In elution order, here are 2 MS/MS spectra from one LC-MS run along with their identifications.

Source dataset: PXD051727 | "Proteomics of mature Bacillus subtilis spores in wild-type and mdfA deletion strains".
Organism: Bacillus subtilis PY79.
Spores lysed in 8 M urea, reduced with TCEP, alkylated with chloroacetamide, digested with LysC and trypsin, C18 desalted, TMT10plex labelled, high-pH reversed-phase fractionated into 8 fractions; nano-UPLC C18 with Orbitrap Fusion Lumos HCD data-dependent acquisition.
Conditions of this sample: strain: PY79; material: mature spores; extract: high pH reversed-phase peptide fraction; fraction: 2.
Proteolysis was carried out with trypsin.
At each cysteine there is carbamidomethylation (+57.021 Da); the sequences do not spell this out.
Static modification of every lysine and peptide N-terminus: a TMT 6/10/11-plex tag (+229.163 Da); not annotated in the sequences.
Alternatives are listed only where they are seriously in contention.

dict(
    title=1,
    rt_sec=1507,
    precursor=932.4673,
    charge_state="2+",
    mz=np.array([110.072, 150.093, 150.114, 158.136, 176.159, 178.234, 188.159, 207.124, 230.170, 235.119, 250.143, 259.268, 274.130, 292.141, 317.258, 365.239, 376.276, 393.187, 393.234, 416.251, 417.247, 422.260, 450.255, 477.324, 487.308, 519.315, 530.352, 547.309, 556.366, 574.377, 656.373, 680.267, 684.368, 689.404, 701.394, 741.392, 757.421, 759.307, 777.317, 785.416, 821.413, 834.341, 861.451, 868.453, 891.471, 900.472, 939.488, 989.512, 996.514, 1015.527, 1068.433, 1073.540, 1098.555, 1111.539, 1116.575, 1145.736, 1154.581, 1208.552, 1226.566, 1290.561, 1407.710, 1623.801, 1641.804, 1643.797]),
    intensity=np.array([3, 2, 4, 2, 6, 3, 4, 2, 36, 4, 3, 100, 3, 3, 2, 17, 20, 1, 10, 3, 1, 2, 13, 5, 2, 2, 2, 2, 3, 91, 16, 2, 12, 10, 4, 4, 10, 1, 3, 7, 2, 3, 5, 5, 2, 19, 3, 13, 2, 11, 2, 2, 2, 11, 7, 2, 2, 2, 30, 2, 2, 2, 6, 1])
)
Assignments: {"y1 +K": 376.276, "y2 +T": 477.324, "y3 +P": 574.377, "y4 +D": 689.404, "y6 +GD": 861.451, "b1 +Y": 393.234, "b2 +G": 450.255, "b3 +P": 547.309, "b4 +H": 684.368, "b5 +T": 785.416, "b10": 1290.561, "y3-H2O": 556.366, "y8-CH4SO": 1015.527, "y9-CH4SO": 1116.575, "y12-CH4SO": 1407.710, "b6-CH4SO": 868.453, "b7-CH4SO": 939.488, "b8-CH4SO": 996.514, "b9-CH4SO": 1111.539, "b10-CH4SO": 1226.566, "a1": 365.239, "a2": 422.260, "a3": 519.315, "a4": 656.373, "a5": 757.421, "precursor-CH4SO^2": 900.472, "int. GPH": 292.141, "int. GPHT": 393.187, "imm H": 110.072, "cleaved tag": 230.170}
Peptide: YGPHTM[Oxidation]AGDDPTK (prob. 99%)
PTMs: oxidation on M6
Mass error: -2.0 ppm
Protein's organism: Bacillus subtilis

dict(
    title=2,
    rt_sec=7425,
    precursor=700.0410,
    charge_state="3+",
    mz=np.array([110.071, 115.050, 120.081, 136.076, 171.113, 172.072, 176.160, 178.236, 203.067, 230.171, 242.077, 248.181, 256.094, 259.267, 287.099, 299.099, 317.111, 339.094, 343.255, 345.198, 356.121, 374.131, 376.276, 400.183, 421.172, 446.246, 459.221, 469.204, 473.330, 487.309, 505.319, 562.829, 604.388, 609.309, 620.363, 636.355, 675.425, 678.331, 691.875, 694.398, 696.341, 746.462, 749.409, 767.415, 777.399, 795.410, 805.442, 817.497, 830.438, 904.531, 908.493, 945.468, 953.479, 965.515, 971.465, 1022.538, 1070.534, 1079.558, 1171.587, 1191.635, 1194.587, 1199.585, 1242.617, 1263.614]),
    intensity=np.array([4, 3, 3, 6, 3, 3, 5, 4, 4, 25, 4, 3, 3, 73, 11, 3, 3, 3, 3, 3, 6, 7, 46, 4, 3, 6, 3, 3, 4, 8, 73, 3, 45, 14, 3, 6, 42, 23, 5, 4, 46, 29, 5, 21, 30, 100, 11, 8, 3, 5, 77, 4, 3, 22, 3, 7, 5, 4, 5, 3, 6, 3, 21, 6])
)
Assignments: {"y1 +K": 376.276, "y2 +E": 505.319, "y3 +V": 604.388, "y4 +A": 675.425, "y5 +A": 746.462, "y6 +A": 817.497, "y7 +S": 904.531, "b1 +D": 345.198, "b2 +T": 446.246, "b3 +Y": 609.309, "b4 +S": 696.341, "b5 +V": 795.410, "b6 +I": 908.493, "b7 +G": 965.515, "b8 +G": 1022.538, "b9 +G": 1079.558, "b10 +D": 1194.587, "y2-H2O": 487.309, "b4-H2O": 678.331, "b5-H2O": 777.399, "b11-H2O": 1263.614, "a5": 767.415, "int. GG": 115.050, "int. IG": 171.113, "int. GGG": 172.072, "int. DS": 203.067, "int. GGGD": 287.099, "int. GGDS": 317.111, "imm Y": 136.076, "cleaved tag": 230.171}
Peptide: DTYSVIGGGDSAAAVEK (prob. 99%)
PTMs: only the fixed ones
Mass error: +0.8 ppm
Protein's organism: Bacillus subtilis